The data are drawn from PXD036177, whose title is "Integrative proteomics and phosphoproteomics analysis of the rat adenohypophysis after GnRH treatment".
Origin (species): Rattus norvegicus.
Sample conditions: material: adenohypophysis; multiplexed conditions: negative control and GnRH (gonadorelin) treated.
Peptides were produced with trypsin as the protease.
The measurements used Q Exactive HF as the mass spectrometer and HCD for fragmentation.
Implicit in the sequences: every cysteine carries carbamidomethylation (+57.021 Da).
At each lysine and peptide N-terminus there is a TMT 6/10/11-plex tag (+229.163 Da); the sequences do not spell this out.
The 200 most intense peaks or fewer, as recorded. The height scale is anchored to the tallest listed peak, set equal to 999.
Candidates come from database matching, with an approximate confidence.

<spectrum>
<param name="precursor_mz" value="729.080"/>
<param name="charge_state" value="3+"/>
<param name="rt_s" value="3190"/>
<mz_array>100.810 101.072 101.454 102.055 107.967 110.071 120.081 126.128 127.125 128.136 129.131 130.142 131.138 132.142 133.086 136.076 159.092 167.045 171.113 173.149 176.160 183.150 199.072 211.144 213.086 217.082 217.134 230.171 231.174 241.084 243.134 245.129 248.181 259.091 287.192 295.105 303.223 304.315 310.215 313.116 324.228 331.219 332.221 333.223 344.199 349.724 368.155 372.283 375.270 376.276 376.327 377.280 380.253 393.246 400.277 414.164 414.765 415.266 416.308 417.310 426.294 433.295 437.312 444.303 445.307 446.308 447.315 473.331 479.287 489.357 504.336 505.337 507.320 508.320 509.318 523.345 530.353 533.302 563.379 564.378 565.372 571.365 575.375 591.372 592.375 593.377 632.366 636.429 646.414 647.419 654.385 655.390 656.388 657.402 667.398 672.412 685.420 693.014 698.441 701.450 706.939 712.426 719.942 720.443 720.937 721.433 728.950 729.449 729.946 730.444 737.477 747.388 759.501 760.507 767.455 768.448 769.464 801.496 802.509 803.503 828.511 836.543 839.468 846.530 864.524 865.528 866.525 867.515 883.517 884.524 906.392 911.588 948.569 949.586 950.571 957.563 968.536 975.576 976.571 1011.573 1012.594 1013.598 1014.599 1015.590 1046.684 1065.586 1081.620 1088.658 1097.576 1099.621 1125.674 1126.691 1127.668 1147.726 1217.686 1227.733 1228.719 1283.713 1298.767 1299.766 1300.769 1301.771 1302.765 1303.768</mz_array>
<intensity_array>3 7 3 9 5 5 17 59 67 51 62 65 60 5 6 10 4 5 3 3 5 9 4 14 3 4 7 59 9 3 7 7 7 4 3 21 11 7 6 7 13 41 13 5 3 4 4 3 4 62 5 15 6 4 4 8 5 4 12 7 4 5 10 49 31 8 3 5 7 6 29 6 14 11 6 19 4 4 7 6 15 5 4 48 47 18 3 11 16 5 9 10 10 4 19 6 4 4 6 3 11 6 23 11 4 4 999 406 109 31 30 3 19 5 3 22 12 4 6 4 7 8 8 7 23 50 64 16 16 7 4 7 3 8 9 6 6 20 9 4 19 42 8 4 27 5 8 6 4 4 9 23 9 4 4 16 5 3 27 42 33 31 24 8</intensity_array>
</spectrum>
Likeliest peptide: VVFAISELEEATYQK [near certain]
Monoisotopic mass: 2184.2084 Da
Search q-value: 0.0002
From protein: Ganglioside-induced differentiation-associated-protein 2 (Gdap2, Q66H63)
Residues: 203-217
Measured neutral mass: 2184.218 Da
Order not shown by the fragments: V1-F3, E10-A11
Labelled peaks:
127.13,tag reporter
130.14,tag reporter
376.28,y1
129.13,tag reporter
131.14,tag reporter
230.17,intact tag
126.13,tag reporter
128.14,tag reporter
504.34,y2
768.45,y4
975.58,b7
759.50,b5
667.40,y3
120.08,immonium F
646.41,b4
377.28,y1 M+1
136.08,immonium Y
976.57,b7 M+1
231.17,intact tag M+1
102.06,immonium E
828.51,b6-H2O
101.07,immonium Q
846.53,b6
957.56,b7-H2O
505.34,y2 M+1
1088.66,b8
968.54,y6
760.51,b5 M+1
647.42,b4 M+1
132.14,tag reporter M+1
1097.58,y7
575.38,b3
1217.69,b9